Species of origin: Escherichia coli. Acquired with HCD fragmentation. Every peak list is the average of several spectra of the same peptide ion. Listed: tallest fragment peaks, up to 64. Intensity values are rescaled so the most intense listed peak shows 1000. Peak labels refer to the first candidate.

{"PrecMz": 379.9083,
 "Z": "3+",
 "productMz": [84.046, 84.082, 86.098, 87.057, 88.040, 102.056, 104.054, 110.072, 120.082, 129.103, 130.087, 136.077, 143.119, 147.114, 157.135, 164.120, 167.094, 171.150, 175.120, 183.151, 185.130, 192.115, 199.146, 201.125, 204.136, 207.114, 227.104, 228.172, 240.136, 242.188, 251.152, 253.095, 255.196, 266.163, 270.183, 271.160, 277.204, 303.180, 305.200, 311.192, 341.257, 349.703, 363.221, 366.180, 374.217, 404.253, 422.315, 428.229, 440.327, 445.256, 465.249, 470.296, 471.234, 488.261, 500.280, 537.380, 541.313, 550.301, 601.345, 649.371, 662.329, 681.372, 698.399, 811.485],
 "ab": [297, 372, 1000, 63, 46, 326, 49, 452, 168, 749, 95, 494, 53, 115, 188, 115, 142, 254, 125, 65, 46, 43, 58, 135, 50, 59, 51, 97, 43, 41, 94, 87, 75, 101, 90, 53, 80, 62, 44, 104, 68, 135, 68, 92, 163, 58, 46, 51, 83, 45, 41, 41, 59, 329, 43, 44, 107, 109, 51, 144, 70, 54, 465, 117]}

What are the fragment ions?
175.12 [y1] | 303.18 [y2] | 374.22 [y3] | 488.26 [y4] | 601.35 [y5] | 698.40 [y6] | 349.70 [y6 2+] | 811.49 [y7] | 470.30 [y8 2+] | 199.15 [b2] | 440.33 [b4] | 537.38 [b5] | 471.23 [y4-NH3] | 681.37 [y6-NH3] | 422.32 [b4-H2O] | 171.15 [a2] | 341.26 [int. VKL] | 84.05 [immonium Q-NH3] | 84.08 [immonium K-NH3] | 86.10 [immonium L/I] | 87.06 [immonium N]

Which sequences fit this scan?
VVKLPLNAQR
P(correct): 99%
Other possibilities: none close